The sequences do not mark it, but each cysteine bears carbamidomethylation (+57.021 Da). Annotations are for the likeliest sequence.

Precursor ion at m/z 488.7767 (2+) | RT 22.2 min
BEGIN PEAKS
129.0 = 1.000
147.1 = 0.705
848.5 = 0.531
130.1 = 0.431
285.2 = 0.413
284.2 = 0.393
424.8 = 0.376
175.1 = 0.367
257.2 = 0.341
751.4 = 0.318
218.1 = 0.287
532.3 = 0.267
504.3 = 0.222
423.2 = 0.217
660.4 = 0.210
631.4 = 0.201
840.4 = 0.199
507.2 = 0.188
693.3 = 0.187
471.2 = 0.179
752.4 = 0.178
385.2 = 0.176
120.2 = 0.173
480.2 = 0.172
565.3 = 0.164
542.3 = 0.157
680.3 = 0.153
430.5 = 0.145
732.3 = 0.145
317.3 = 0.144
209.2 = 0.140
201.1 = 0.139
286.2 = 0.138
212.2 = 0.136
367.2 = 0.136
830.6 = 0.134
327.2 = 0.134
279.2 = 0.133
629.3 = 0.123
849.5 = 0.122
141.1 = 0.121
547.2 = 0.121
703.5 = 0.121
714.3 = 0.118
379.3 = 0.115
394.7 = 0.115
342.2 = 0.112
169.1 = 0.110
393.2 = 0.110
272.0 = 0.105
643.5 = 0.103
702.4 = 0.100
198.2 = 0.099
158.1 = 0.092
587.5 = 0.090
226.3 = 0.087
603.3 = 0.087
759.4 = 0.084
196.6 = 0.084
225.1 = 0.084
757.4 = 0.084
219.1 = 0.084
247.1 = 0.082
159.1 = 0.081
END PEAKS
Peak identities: immonium F at 120.2; y1-H2O at 129.0; y1 at 147.1; a2 at 198.2; y2-NH3 at 201.1; b2-NH3 at 209.2; y2 at 218.1; b2 at 226.3; b5++ at 257.2; b3-H2O at 279.2; y3 at 317.3; y8++ at 424.8; y5 at 565.3; b6 at 660.4; y6 at 680.3; y7 at 751.4; y7 isotope at 752.4; b7 at 759.4; y8 at 848.5; y8 isotope at 849.5
Candidates:
1) KPADTFVAK - 0.99
Chemical formula: C45H73N11O13
Theoretical neutral mass: 975.5389 Da
Error: -0.1 ppm
Cleavages seen: 8 of 8
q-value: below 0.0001
Source protein: Trehalose import ATP-binding protein SugC (MSMEG_3269, A0QXE2)
Location: 227-235
Organism: Mycolicibacterium smegmatis
Order not shown by the fragments: none

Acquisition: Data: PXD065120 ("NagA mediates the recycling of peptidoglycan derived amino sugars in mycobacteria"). Source species: Mycolicibacterium smegmatis. The sample was digested using trypsin. Data were collected on Orbitrap Fusion. Fragment m/z values are accurate only to about 0.5.